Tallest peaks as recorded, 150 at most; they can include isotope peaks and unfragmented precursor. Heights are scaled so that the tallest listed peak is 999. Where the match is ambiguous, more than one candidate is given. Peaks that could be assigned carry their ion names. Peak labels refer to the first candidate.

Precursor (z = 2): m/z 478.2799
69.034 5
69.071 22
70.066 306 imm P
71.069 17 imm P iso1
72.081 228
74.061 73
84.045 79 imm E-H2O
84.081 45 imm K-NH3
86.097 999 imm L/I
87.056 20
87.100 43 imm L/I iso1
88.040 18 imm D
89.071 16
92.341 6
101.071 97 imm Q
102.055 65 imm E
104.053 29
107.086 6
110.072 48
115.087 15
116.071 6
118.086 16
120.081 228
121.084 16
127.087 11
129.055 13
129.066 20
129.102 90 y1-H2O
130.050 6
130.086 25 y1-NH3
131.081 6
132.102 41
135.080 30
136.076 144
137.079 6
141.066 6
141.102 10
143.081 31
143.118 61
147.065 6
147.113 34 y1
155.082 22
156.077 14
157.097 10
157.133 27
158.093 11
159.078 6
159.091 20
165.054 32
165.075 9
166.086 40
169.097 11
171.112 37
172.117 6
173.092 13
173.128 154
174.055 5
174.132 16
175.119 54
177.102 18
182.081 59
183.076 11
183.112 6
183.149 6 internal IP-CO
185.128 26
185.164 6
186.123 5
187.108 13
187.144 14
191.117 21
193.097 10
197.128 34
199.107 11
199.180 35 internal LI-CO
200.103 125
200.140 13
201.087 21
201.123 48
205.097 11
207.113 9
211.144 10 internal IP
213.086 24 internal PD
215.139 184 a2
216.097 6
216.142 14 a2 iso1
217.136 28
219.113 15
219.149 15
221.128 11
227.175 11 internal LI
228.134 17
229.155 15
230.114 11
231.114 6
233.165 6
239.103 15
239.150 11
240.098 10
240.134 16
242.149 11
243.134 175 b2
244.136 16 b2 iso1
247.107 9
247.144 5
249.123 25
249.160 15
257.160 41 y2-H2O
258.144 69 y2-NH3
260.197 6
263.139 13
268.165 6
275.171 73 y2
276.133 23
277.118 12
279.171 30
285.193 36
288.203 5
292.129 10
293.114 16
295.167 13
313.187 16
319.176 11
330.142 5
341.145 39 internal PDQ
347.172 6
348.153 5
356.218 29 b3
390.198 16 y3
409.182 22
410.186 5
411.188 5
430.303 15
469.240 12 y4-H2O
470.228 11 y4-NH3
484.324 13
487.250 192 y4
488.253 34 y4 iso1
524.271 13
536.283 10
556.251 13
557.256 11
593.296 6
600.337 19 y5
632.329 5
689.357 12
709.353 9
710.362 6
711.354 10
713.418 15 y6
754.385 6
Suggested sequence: IELIPDQK - 90%
Mods: none; Protein: Heat shock protein HSP 90-alpha 1 (hsp90a.1, Q90474); Position in protein: 75-82; Taxon: Danio rerio; Observed mass: 954.545 Da; Residues the ladder does not order: I1-E2

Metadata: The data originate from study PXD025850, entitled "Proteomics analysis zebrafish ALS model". The material is from Danio rerio. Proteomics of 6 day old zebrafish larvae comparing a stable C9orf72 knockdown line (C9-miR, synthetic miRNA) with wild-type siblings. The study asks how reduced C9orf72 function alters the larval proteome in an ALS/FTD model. The sample: material: whole larvae; time: 6 days post fertilization. Protease: trypsin. MS instrument: Q Exactive.